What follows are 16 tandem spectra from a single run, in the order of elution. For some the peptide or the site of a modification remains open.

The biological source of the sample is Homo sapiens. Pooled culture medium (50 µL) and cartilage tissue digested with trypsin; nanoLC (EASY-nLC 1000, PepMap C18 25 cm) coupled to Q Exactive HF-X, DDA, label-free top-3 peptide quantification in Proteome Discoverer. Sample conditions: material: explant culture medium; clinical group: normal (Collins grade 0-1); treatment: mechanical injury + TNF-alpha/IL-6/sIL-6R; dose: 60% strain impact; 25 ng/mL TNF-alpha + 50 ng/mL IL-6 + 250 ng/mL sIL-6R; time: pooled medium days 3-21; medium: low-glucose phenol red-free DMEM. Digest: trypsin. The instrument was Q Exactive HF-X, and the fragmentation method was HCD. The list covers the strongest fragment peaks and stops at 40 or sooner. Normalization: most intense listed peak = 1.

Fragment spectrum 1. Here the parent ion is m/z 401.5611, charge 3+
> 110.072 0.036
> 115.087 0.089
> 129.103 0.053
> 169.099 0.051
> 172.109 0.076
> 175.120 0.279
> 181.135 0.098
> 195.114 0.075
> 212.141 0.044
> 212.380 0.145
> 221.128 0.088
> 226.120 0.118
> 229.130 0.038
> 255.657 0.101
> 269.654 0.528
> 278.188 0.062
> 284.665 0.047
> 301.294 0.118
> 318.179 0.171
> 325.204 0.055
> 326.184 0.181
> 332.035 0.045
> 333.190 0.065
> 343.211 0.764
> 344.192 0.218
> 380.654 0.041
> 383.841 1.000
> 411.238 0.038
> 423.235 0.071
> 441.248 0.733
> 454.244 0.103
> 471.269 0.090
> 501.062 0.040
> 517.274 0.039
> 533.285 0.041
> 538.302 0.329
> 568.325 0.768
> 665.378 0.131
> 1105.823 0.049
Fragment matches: 175.120 is y1; 343.211 is y3; 172.109 is y3²⁺; 471.269 is y4; 568.325 is y5; 284.665 is y5²⁺; 665.378 is y6; 333.190 is y6²⁺; 344.192 is b3; 441.248 is b4; 221.128 is b4²⁺; 538.302 is b5; 269.654 is b5²⁺; 318.179 is b6²⁺; 229.130 is y2-NH3; 454.244 is y4-NH3; 326.184 is b3-H2O; 423.235 is b4-H2O; 169.099 is PA internal; 195.114 is PP internal; 226.120 is QP internal
Candidate: KSQPPPPQPAR (near certain, 99%)
Molecular formula: C53H87N17O15 | Calculated mass: 1201.6568 Da | Matched intensity: 70% | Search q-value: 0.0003

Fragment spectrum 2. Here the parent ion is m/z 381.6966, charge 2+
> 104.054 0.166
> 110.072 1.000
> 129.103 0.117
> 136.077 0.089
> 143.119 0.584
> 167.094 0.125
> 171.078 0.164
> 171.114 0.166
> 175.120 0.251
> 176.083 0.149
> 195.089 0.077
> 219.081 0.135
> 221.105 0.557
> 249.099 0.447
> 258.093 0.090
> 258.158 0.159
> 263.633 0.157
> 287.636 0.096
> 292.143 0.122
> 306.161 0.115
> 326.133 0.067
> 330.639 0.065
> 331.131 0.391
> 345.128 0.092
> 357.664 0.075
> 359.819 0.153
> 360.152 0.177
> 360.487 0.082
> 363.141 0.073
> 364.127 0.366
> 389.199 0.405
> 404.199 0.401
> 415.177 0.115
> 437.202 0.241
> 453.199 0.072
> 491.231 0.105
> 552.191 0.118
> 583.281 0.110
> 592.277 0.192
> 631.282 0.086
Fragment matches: 404.199 is y3; 491.231 is y4; 592.277 is y5; 171.114 is b2; 129.103 is y1-H2O; 287.636 is y5-H2O²⁺; 143.119 is a2
Candidate: GLTSPC[Carbamidomethyl]K (very likely, 95%)
Molecular formula: C31H55N9O11S | Calculated mass: 761.3742 Da | Matched intensity: 20% | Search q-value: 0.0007

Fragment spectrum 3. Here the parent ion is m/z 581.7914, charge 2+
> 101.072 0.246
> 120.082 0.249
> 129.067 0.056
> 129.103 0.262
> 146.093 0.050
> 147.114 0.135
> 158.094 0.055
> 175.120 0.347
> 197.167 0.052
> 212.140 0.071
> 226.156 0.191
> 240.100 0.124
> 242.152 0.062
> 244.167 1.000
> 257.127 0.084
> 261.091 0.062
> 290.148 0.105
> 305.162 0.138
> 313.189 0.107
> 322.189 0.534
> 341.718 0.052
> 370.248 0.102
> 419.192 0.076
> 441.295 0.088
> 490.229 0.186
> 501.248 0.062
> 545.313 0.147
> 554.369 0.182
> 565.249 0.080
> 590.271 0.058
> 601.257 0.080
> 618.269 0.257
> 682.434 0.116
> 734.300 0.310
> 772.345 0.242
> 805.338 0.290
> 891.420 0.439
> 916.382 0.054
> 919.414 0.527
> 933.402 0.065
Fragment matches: 147.114 is y1; 244.167 is y2; 545.313 is y5; 618.269 is b5; 772.345 is b7; 919.414 is b8; 129.103 is y1-H2O; 226.156 is y2-H2O; 590.271 is a5; 891.420 is a8; 120.082 is imm. F
Candidate: RNSMEPGFPK (very likely, 90%)
Molecular formula: C50H79N15O15S | Calculated mass: 1161.5601 Da | Matched intensity: 48% | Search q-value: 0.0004

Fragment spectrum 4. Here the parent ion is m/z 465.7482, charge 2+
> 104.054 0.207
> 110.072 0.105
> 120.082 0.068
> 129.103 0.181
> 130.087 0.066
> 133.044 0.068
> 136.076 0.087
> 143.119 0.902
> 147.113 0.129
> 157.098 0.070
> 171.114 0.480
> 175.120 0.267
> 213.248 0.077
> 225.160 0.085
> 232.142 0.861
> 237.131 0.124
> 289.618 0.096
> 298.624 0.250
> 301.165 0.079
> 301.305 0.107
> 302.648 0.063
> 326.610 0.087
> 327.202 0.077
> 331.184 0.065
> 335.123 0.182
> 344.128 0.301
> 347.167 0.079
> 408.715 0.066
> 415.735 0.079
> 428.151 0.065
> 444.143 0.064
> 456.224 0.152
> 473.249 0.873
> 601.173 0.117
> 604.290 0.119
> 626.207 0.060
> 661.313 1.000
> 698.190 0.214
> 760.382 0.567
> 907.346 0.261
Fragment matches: 175.120 is y1; 473.249 is y4; 237.131 is y4²⁺; 604.290 is y5; 302.648 is y5²⁺; 661.313 is y6; 760.382 is y7; 171.114 is b2; 327.202 is b4; 456.224 is y4-NH3; 143.119 is a2; 129.103 is VG-CO internal; 157.098 is VG internal; 104.054 is imm. M
Candidate: GIVGMP[Oxidation]GQR (near certain, 98%)
Molecular formula: C38H67N13O12S | Calculated mass: 929.4753 Da | Matched intensity: 58%

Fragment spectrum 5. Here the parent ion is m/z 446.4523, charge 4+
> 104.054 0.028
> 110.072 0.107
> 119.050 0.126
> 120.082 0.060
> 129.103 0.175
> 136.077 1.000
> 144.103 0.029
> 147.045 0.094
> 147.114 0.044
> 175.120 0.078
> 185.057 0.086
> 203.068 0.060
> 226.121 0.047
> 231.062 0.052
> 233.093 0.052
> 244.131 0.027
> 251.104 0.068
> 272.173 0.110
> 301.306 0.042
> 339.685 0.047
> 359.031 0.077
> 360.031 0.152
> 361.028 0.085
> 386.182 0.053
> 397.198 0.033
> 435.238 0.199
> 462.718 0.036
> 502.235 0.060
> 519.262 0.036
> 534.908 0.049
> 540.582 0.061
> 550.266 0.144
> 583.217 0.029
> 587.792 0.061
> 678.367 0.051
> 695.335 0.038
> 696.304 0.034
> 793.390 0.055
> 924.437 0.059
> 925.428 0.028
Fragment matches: 175.120 is y1; 272.173 is y2; 435.238 is y3; 550.266 is y4; 678.367 is y5; 339.685 is y5²⁺; 793.390 is y6; 397.198 is y6²⁺; 924.437 is y7; 462.718 is y7²⁺; 519.262 is y8²⁺; 587.792 is y9²⁺; 695.335 is y11²⁺; 502.235 is y12³⁺; 540.582 is y13³⁺; 251.104 is a2; 203.068 is DD-CO internal; 231.062 is DD internal; 244.131 is DK internal; 104.054 is imm. M; 110.072 is imm. H; 136.077 is imm. Y
Candidate: YDDTNHIMDKDYPR (near certain, 99%)
Molecular formula: C76H111N21O27S | Calculated mass: 1781.7679 Da | Matched intensity: 66% | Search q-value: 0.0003

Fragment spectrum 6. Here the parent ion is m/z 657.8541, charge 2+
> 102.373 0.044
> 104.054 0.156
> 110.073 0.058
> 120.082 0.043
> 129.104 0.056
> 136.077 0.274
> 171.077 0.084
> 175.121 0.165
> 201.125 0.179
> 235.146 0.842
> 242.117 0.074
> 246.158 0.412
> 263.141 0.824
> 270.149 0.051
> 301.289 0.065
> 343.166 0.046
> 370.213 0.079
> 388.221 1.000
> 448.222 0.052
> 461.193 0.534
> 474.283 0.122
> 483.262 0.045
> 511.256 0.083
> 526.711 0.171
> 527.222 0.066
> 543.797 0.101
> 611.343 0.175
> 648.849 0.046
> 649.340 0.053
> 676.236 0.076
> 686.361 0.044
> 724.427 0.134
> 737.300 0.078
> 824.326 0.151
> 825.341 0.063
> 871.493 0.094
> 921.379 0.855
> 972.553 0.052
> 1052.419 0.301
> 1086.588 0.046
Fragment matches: 175.121 is y1; 474.283 is y4; 611.343 is y5; 724.427 is y6; 871.493 is y7; 972.553 is y8; 1086.588 is y9; 543.797 is y9²⁺; 343.166 is b3; 686.361 is b6-H2O; 201.125 is a2; 648.849 is p-H2O²⁺; 649.340 is p-NH3²⁺; 110.073 is imm. H; 120.082 is imm. F
Candidate: DINTFIHGNKR (near certain, 99%)
Molecular formula: C57H91N19O17 | Calculated mass: 1313.6840 Da | Matched intensity: 17% | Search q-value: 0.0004
Likely also present: YVMPSC[Carbamidomethyl]ESDAR, 2+, precursor 657.78. Ions: 246.158 is y2; 263.141 is b2; 448.222 is y4; 737.300 is y6; 824.326 is y7; 921.379 is y8; 1052.419 is y9

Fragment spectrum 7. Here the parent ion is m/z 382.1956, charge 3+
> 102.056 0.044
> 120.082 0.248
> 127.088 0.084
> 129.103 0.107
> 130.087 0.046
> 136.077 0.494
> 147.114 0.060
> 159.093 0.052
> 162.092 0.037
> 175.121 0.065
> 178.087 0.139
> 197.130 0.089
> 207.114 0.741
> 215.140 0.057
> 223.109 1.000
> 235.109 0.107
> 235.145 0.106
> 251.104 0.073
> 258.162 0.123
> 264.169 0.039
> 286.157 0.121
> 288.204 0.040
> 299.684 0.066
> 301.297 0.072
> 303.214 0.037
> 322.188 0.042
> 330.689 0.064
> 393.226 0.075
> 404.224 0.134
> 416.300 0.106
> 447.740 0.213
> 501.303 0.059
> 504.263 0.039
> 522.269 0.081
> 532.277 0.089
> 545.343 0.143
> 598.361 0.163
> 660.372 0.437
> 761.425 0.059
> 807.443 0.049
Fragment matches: 147.114 is y1; 303.214 is y2; 416.300 is y3; 545.343 is y4; 660.372 is y5; 330.689 is y5²⁺; 807.443 is y6; 404.224 is y6²⁺; 447.740 is y7²⁺; 251.104 is b2; 129.103 is y1-H2O; 130.087 is y1-NH3; 264.169 is y4-H2O²⁺; 223.109 is a2; 207.114 is SF-CO internal; 235.109 is SF internal; 102.056 is imm. E; 120.082 is imm. F; 136.077 is imm. Y
Candidate: SYSFDEIRK (near certain, 99%)
Molecular formula: C51H77N13O17 | Calculated mass: 1143.5560 Da | Matched intensity: 71% | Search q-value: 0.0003

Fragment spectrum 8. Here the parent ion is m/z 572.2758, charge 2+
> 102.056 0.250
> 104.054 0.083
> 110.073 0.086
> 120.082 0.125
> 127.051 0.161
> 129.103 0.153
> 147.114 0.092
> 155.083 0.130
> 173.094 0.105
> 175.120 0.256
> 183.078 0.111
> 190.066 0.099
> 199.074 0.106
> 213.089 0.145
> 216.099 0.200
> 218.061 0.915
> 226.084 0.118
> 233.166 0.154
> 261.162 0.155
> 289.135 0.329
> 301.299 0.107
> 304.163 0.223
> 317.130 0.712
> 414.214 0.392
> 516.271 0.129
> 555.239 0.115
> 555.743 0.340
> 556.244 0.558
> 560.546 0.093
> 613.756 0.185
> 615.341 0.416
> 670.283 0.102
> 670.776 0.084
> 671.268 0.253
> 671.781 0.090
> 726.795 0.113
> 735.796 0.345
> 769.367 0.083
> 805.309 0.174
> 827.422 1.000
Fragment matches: 175.120 is y1; 516.271 is y4; 615.341 is y5; 827.422 is y7; 414.214 is y7²⁺; 218.061 is b2; 317.130 is b3; 190.066 is a2; 289.135 is a3; 213.089 is PD internal; 110.073 is imm. H; 120.082 is imm. F
Candidate: C[Carbamidomethyl]GVPDVGHFR (near certain, 99%)
Molecular formula: C49H74N16O14S | Calculated mass: 1142.5291 Da | Matched intensity: 50% | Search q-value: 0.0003

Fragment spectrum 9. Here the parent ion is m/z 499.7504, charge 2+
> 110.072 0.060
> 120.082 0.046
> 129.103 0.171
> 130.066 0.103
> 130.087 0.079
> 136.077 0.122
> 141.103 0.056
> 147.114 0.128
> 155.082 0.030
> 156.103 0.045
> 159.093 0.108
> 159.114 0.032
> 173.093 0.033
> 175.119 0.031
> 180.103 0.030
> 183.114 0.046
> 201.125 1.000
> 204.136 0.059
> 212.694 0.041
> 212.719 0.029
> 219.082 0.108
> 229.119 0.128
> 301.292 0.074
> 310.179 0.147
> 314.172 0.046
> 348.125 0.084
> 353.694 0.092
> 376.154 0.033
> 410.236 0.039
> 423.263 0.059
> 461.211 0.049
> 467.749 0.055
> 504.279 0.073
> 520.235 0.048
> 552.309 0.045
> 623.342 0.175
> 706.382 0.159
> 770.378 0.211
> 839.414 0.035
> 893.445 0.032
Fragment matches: 147.114 is y1; 310.179 is y2; 423.263 is y3; 552.309 is y4; 623.342 is y5; 770.378 is y6; 229.119 is b2; 376.154 is b3; 129.103 is y1-H2O; 130.087 is y1-NH3; 706.382 is y6-CH4SO; 201.125 is a2; 467.749 is p-CH4SO²⁺; 219.082 is M[Oxidation]A internal; 314.172 is AEI internal; 348.125 is M[Oxidation]AE internal; 461.211 is IM[Oxidation]AE internal; 136.077 is imm. Y
Candidate: DIM[Oxidation]AEIYK (near certain, 99%)
Molecular formula: C44H71N9O15S | Calculated mass: 997.4790 Da | Matched intensity: 71% | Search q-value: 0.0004

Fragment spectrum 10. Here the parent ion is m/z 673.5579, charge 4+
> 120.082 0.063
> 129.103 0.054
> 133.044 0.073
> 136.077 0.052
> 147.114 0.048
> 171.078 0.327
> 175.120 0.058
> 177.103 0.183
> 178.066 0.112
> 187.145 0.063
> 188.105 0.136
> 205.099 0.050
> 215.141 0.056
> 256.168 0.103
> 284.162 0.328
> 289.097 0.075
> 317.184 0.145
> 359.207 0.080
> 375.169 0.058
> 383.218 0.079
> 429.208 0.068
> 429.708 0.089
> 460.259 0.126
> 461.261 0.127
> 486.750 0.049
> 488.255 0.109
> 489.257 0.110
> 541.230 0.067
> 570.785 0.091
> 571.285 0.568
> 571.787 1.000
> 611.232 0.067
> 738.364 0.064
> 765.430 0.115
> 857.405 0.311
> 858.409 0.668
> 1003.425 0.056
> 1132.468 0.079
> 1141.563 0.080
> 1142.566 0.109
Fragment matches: 175.120 is y1; 284.162 is y4²⁺; 765.430 is y6; 383.218 is y6²⁺; 289.097 is b2; 1003.425 is b17-H2O²⁺; 133.044 is a1; 136.077 is imm. Y
Candidate: C[Carbamidomethyl]QPSGHWEEPQITC[Carbamidomethyl]TDPTTYKR (toss-up, 60%); else something else (toss-up, 40%)

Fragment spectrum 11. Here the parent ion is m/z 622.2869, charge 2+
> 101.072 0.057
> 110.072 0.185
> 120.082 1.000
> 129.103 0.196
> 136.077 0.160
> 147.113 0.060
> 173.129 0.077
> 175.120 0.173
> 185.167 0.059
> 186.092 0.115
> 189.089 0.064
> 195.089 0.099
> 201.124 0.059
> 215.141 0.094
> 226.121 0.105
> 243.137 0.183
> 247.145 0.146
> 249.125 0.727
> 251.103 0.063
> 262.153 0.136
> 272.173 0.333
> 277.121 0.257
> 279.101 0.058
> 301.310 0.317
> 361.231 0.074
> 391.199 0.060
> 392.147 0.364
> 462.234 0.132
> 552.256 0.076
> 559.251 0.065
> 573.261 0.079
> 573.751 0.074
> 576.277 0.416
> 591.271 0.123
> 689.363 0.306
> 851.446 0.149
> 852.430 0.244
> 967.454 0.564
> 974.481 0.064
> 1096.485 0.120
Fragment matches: 175.120 is y1; 262.153 is y2; 391.199 is y3; 462.234 is y4; 576.277 is y5; 689.363 is y6; 852.430 is y7; 967.454 is y8; 277.121 is b2; 392.147 is b3; 559.251 is y5-NH3; 249.125 is a2; 251.103 is DY-CO internal; 279.101 is DY internal; 120.082 is imm. F; 136.077 is imm. Y
Candidate: FEDYLNAESR (near certain, 99%)
Molecular formula: C54H78N14O20 | Calculated mass: 1242.5517 Da | Matched intensity: 62% | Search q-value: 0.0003

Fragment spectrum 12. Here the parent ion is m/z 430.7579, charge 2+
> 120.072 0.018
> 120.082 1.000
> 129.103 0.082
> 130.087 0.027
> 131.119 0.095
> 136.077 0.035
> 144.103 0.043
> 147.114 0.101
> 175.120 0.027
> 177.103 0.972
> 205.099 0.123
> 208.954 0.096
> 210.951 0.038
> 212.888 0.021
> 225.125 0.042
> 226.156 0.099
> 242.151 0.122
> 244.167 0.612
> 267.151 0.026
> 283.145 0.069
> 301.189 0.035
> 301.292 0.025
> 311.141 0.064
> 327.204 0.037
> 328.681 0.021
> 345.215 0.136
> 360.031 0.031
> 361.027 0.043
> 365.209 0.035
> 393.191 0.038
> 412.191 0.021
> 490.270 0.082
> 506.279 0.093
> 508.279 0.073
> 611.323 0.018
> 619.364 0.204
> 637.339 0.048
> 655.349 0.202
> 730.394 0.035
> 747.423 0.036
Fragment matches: 175.120 is y1; 393.191 is y3; 506.279 is y4; 619.364 is y5; 747.423 is y6; 242.151 is b2; 730.394 is y6-NH3; 365.209 is y6-H2O²⁺; 225.125 is b2-NH3
Candidate: LQLLMSR (very likely, 90%)
Molecular formula: C37H69N11O10S | Calculated mass: 859.4950 Da | Matched intensity: 13% | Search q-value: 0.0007

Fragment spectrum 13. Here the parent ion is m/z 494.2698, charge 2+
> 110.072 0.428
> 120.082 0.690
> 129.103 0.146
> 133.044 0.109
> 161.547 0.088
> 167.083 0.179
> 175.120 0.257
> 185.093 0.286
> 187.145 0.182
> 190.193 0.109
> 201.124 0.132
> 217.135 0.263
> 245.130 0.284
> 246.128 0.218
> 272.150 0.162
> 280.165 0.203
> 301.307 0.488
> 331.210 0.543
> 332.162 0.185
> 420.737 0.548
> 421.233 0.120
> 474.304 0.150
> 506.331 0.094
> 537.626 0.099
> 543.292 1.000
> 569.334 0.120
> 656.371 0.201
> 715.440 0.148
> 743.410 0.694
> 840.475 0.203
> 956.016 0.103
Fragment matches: 175.120 is y1; 331.210 is y3; 543.292 is y5; 272.150 is y5²⁺; 656.371 is y6; 743.410 is y7; 420.737 is y8²⁺; 245.130 is b2; 332.162 is b3; 217.135 is a2; 167.083 is PS-H2O internal; 185.093 is PS internal; 201.124 is SL internal; 120.082 is imm. F
Candidate: FPSLPDGVR (near certain, 99%)
Molecular formula: C45H70N12O13 | Calculated mass: 986.5185 Da | Matched intensity: 64% | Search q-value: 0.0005

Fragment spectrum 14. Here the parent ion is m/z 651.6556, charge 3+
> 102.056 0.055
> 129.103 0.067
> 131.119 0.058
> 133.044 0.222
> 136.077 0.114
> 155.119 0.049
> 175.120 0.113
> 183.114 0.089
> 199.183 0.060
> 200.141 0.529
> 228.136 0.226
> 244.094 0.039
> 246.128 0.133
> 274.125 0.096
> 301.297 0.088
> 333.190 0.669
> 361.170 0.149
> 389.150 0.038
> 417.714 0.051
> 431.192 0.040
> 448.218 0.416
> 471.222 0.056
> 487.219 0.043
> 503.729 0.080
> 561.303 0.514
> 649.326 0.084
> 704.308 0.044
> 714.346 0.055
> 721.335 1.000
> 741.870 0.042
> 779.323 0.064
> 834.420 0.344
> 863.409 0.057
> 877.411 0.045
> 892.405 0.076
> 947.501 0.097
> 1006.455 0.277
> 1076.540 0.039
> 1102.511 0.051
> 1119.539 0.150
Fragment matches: 175.120 is y1; 333.190 is y3; 448.218 is y4; 561.303 is y5; 721.335 is y6; 361.170 is y6²⁺; 834.420 is y7; 417.714 is y7²⁺; 947.501 is y8; 1076.540 is y9; 741.870 is y12²⁺; 863.409 is y14²⁺; 228.136 is b2; 471.222 is b4; 714.346 is b6; 877.411 is b7; 1006.455 is b8; 503.729 is b8²⁺; 1119.539 is b9; 431.192 is y4-NH3; 704.308 is y6-NH3; 1102.511 is b9-NH3; 200.141 is a2; 244.094 is NE internal; 246.128 is LC[Carbamidomethyl]-CO internal; 274.125 is LC[Carbamidomethyl] internal; 389.150 is C[Carbamidomethyl]LD internal; 487.219 is NEKD internal; 102.056 is imm. E; 133.044 is imm. C(cam); 136.077 is imm. Y
Candidate: NLNEKDYELLC[Carbamidomethyl]LDGTR (near certain, 99%)
Molecular formula: C82H133N23O30S | Calculated mass: 1951.9309 Da | Matched intensity: 90% | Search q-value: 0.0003

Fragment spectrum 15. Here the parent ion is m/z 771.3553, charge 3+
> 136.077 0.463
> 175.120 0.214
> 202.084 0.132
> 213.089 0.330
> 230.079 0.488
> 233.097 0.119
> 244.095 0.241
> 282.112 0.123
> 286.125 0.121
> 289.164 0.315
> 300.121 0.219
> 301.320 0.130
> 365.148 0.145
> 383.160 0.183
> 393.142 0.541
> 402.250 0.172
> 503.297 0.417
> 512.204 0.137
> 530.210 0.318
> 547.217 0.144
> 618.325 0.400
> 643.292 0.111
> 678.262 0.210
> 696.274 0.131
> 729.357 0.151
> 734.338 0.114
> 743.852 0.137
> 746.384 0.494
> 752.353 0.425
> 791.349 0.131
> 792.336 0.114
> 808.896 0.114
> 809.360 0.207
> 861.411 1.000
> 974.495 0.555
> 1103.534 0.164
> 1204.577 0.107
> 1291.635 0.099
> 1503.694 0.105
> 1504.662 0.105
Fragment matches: 175.120 is y1; 289.164 is y2; 402.250 is y3; 503.297 is y4; 618.325 is y5; 746.384 is y6; 861.411 is y7; 974.495 is y8; 1103.534 is y9; 1204.577 is y10; 1503.694 is y13; 752.353 is y13²⁺; 808.896 is y14²⁺; 230.079 is b2; 393.142 is b3; 696.274 is b6; 809.360 is b7; 729.357 is y6-NH3; 547.217 is b5-H2O; 678.262 is b6-H2O; 791.349 is b7-H2O; 792.336 is b7-NH3; 202.084 is a2; 365.148 is a3; 213.089 is PD internal; 233.097 is TM internal; 244.095 is DQ internal; 282.112 is PDS-H2O internal; 300.121 is PDS internal; 530.210 is PDSTE internal; 136.077 is imm. Y
Candidate: NDYATMLPDSTEIDQDTINR (near certain, 99%)
Molecular formula: C95H150N26O39S | Calculated mass: 2311.0274 Da | Matched intensity: 88% | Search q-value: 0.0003

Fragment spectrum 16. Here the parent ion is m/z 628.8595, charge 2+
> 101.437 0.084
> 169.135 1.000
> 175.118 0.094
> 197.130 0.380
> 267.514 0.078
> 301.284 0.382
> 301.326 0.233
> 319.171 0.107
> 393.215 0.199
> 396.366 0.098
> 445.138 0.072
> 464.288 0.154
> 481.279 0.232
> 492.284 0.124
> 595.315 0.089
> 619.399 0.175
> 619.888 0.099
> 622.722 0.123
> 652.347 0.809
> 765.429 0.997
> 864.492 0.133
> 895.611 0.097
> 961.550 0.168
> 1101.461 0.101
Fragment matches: 175.118 is y1; 319.171 is y3; 595.315 is y5; 652.347 is y6; 765.429 is y7; 864.492 is y8; 961.550 is y9; 481.279 is y9²⁺; 393.215 is b4; 492.284 is b5; 197.130 is a2; 464.288 is a5
Candidate: [Gln->pyro-Glu]-QLAPVLGYLGSR (near certain, 99%)
Molecular formula: C58H93N15O16 | Calculated mass: 1255.6925 Da | Matched intensity: 58% | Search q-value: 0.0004